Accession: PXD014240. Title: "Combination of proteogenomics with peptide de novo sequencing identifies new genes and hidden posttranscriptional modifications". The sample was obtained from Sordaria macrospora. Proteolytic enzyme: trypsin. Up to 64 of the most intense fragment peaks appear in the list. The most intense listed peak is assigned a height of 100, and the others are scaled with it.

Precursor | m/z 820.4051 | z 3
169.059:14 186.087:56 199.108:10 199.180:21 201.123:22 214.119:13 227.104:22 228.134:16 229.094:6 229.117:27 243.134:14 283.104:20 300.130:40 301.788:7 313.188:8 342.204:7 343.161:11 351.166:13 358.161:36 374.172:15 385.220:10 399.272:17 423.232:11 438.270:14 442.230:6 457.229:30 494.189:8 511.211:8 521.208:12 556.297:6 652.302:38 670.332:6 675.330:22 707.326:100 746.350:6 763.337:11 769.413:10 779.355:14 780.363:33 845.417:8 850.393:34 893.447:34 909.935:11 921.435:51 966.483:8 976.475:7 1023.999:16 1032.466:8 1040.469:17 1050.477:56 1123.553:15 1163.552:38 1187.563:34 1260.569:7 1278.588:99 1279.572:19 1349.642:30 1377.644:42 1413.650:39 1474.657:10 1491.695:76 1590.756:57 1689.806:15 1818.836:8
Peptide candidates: {"ANNLDIEVVNVDLEAAN[Ammonia-loss]EDYKK": "more likely than not, 70%"}
Fragment assignments:
169.059 14 b2-NH3
186.087 56 b2
199.108 10 ?
199.180 21 ?
201.123 22 int(LD-CO)
214.119 13 int(VN)
227.104 22 ?
228.134 16 int(NL)
229.094 6 int(NN)
229.117 27 int(LD)
243.134 14 int(IE)
283.104 20 b3-NH3
300.130 40 b3
301.788 7 ?
313.188 8 int(VVN)
342.204 7 int(LDI)
343.161 11 int(NLD)
351.166 13 ?
358.161 36 int(DIE)
374.172 15 ?
385.220 10 ?
399.272 17 ?
423.232 11 ?
438.270 14 y3
442.230 6 int(EVVN)
457.229 30 int(DIEV)
494.189 8 ?
511.211 8 b5-NH3
521.208 12 ?
556.297 6 ?
652.302 38 ?
670.332 6 ?
675.330 22 ?
707.326 100 ?
746.350 6 y13++
763.337 11 ?
769.413 10 ?
779.355 14 y6
780.363 33 ?
845.417 8 y15++
850.393 34 y7
893.447 34 ?
909.935 11 y16++
921.435 51 y8
966.483 8 y17++
976.475 7 ?
1023.999 16 y18++
1032.466 8 y9-H2O
1040.469 17 ?
1050.477 56 y9
1123.553 15 ?
1163.552 38 y10
1187.563 34 ?
1260.569 7 y11-H2O
1278.588 99 y11
1279.572 19 ?
1349.642 30 ?
1377.644 42 y12
1413.650 39 ?
1474.657 10 y13-NH3
1491.695 76 y13
1590.756 57 y14
1689.806 15 y15
1818.836 8 ?